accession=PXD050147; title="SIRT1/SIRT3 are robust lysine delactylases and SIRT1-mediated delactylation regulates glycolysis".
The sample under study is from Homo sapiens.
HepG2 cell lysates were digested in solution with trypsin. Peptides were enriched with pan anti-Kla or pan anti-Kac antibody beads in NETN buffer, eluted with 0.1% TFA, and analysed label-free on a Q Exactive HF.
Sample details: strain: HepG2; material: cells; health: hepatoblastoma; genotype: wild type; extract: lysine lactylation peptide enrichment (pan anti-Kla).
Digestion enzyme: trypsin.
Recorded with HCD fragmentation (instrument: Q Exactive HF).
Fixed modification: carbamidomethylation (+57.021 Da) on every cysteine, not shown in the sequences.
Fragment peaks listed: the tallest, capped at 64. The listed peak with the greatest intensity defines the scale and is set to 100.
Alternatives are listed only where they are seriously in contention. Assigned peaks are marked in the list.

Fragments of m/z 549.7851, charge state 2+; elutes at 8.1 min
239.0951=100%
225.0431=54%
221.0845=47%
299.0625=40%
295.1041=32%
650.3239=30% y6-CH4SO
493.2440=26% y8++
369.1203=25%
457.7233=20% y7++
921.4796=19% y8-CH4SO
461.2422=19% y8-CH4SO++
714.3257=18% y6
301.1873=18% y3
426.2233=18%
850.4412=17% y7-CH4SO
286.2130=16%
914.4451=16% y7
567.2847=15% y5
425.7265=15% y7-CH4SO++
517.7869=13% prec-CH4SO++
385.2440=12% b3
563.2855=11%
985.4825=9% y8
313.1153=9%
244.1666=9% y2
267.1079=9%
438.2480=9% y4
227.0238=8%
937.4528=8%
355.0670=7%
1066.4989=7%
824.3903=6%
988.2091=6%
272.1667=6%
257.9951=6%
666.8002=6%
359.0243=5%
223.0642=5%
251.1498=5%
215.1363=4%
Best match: IAK(+72.02)M(+15.99)EHGPK (90%)
Mods: lactylation on K3 and oxidation on M4; Elemental formula: C47H79N13O15S; Calculated monoisotopic mass: 1097.5539 Da; Mass error: +1.6 ppm; Explained intensity: 38%; From protein: Serum response factor-binding protein 1 (SRFBP1, Q8NEF9); Location: 188-196; Protein's organism: Homo sapiens